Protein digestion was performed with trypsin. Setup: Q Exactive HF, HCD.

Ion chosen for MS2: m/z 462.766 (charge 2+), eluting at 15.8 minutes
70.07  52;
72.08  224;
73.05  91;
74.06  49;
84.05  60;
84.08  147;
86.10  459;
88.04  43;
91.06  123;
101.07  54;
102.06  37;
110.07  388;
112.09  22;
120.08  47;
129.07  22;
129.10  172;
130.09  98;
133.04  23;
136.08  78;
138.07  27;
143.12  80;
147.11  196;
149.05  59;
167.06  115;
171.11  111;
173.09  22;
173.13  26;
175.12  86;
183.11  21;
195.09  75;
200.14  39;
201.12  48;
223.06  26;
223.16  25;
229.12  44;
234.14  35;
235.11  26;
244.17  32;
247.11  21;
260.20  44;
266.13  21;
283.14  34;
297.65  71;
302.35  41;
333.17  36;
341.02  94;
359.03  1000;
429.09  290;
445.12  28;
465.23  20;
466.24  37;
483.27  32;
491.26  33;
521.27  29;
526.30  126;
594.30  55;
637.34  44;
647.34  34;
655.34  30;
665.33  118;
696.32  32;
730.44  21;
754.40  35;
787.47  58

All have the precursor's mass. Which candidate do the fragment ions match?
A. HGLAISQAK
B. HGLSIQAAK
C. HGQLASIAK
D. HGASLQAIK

(D)
Count the b and y ions that match: 4 for A, 4 for B, 6 for C and 11 for D.

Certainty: 99%
Ion assignments: immonium Q-NH3 (84.05); immonium K-NH3 (84.08); immonium L/I (86.10); immonium Q (101.07); immonium H (110.07); y1-H2O (129.10); y1-NH3 (130.09); y1 (147.11); b2 (195.09); y2 (260.20); b3 (266.13); b6^2 (297.65); b7^2 (333.17); b5 (466.24); b6 (594.30); a7 (637.34); b7 (665.33); y7 (730.44); y8 (787.47)